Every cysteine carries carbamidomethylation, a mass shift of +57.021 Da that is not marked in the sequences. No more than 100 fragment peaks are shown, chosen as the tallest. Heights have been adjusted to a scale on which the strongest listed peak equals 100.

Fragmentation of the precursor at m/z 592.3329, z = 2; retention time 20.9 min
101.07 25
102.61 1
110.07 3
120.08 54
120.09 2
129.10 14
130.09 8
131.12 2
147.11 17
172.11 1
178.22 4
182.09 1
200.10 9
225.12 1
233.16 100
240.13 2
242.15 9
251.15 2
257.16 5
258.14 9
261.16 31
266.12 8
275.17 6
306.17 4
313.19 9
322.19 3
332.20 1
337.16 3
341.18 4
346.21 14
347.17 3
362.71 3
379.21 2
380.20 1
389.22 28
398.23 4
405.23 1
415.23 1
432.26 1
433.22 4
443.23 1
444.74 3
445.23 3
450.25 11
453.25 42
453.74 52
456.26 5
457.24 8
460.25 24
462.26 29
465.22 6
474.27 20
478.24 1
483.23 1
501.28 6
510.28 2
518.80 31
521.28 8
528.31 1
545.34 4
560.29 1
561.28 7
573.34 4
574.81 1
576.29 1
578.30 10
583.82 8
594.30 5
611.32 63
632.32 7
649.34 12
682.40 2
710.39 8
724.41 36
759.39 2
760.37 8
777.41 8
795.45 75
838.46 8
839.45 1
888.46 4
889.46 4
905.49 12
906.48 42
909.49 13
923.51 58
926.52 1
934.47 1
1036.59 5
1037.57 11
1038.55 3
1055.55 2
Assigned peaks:
| m/z | ion |
|---|---|
| 147.11 | y1 |
| 275.17 | y2 |
| 346.21 | y3 |
| 474.27 | y4 |
| 611.32 | y5 |
| 306.17 | y5^2+ |
| 724.41 | y6 |
| 362.71 | y6^2+ |
| 795.45 | y7 |
| 398.23 | y7^2+ |
| 923.51 | y8 |
| 462.26 | y8^2+ |
| 1036.59 | y9 |
| 518.80 | y9^2+ |
| 261.16 | b2 |
| 389.22 | b3 |
| 460.25 | b4 |
| 573.34 | b5 |
| 710.39 | b6 |
| 838.46 | b7 |
| 909.49 | b8 |
| 129.10 | y1-H2O |
| 130.09 | y1-NH3 |
| 257.16 | y2-H2O |
| 258.14 | y2-NH3 |
| 456.26 | y4-H2O |
| 457.24 | y4-NH3 |
| 594.30 | y5-NH3 |
| 906.48 | y8-NH3 |
| 453.74 | y8-NH3^2+ |
| 443.23 | b4-NH3 |
| 233.16 | a2 |
| 432.26 | a4 |
| 545.34 | a5 |
| 682.40 | a6 |
| 583.82 | p-NH3^2+ |
| 172.11 | QA-CO internal |
| 200.10 | QA internal |
| 242.15 | LQ internal |
| 251.15 | IH internal |
| 266.12 | HQ internal |
| 313.19 | LQA internal |
| 322.19 | AIH internal |
| 337.16 | HQA internal |
| 379.21 | IHQ internal |
| 450.25 | QAIH internal |
| 465.22 | HQAQ internal |
| 101.07 | immonium Q |
| 110.07 | immonium H |
| 120.08 | immonium F |
ID: FLQAIHQAQK, confident
Modified residues: none
Mass error: +0.3 ppm
Intensity explained: 82%
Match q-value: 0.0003
Measured neutral mass: 1182.651 Da
Order taken from the database: none

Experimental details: The sample: run type: standard; material: synthetic tryptic peptide pool. MS/MS on Orbitrap Fusion ETD, fragmentation by HCD. Material: synthetic peptides.